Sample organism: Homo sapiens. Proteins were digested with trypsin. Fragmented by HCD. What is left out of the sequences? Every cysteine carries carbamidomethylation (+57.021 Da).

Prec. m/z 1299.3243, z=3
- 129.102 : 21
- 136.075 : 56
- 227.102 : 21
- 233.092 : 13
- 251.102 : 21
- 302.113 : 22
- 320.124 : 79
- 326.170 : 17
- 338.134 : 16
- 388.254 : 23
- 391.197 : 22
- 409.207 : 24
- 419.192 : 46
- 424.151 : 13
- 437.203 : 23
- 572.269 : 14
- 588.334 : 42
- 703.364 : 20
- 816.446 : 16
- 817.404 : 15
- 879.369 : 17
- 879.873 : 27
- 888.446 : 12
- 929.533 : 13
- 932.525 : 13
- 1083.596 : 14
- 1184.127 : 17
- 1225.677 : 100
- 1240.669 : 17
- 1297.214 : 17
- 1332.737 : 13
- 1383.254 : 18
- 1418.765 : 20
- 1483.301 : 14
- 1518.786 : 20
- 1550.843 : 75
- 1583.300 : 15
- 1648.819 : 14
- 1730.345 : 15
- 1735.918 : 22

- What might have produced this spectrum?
  1. YSSVYMEAEATALLSDTSLKGQPEVPAQLLDAEGAIK, 0.99

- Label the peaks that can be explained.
  1225.68 [y_12]; 320.12 [b_3-H2O]; 1550.84 [y_15]; 136.08 [imm(Y)]; 419.19 [b_4-H2O]; 588.33 [y_6]; 409.21 [a_4]; 388.25 [y_4]; 437.20 [b_4]; 1735.92 [y_17]; 227.10 [PE internal]; 251.10 [b_2]; 129.10 [y_1-H2O]; 1418.77 [y_28²⁺]; 1518.79 [y_30²⁺]; 703.36 [y_7]; 1383.25 [y_27²⁺]; 1184.13 [y_23²⁺]; 1297.21 [y_25²⁺]; 326.17 [PEV internal]; 1240.67 [y_24²⁺]; 338.13 [b_3]; 816.45 [y_8]; 1483.30 [y_29²⁺]; 929.53 [y_9]; 233.09 [b_2-H2O]; 424.15 [YME internal]; 932.53 [y_18²⁺]; 1332.74 [y_26²⁺]

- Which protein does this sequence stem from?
  Calcium-binding tyrosine phosphorylation-regulated protein (CABYR, O75952), residues 374 to 410.

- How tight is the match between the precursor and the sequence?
  The calculated m/z comes out at 1299.3222, for an error of +1.6 ppm.